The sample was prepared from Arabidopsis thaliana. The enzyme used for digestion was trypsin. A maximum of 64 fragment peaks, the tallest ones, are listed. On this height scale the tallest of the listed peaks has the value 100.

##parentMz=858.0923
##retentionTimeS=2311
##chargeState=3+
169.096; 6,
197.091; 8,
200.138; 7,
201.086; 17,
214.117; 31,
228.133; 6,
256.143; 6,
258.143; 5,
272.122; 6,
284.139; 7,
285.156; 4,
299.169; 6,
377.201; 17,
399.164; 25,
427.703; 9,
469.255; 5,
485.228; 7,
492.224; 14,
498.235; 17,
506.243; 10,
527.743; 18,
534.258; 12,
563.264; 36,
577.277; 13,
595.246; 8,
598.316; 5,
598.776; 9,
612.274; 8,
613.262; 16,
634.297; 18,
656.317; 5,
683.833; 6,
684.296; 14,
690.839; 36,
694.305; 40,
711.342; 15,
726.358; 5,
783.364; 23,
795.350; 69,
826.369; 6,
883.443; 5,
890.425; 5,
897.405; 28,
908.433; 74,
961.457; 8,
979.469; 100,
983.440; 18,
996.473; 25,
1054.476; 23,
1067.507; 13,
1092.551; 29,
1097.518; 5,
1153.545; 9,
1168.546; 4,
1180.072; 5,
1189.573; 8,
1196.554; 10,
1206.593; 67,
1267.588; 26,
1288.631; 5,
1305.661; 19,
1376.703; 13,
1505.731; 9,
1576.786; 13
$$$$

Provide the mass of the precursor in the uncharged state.
2571.255 Da. Working: subtract the proton mass 1.00728 from the m/z, then multiply by 3.

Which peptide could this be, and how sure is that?
VNPWDVDAVAEAVNLALTMGETEK (confident)

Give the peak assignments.
197.091 b2-NH3; 200.138 int(NL-CO); 201.086 int(AE); 214.117 b2; 228.133 int(NL); 256.143 int(PW-CO); 258.143 y2-H2O; 272.122 int(AEA); 284.139 int(PW); 285.156 int(AVN); 299.169 int(NLA); 377.201 y3; 399.164 int(PWD); 498.235 int(PWDV); 506.243 y4; 563.264 y5; 595.246 b5-NH3; 612.274 b5; 613.262 int(PWDVD); 684.296 int(PWDVDA); 694.305 y6; 711.342 b6; 795.350 y7; 826.369 b7; 890.425 y8-H2O; 897.405 b8; 908.433 y8; 961.457 y9-H2O; 979.469 y9; 996.473 b9; 1067.507 b10; 1092.551 y10; 1180.072 y22++; 1189.573 y11-NH3; 1196.554 b11; 1206.593 y11; 1267.588 b12; 1288.631 y12-NH3; 1305.661 y12; 1376.703 y13; 1505.731 y14; 1576.786 y15

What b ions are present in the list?
b2, b5, b6, b7, b8, b9, b10, b11 and b12.

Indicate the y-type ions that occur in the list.
y3, y4, y5, y6, y7, y8, y9, y10, y11, y12, y13, y14, y15 and y22.

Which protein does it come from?
Probable alpha,alpha-trehalose-phosphate synthase [UDP-forming] 9 (TPS9, Q9LRA7), residues 494 to 517; number of other genes with the same peptide: 1.

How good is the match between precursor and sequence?
Calculation gives m/z 858.0915, hence an error of +0.9 ppm.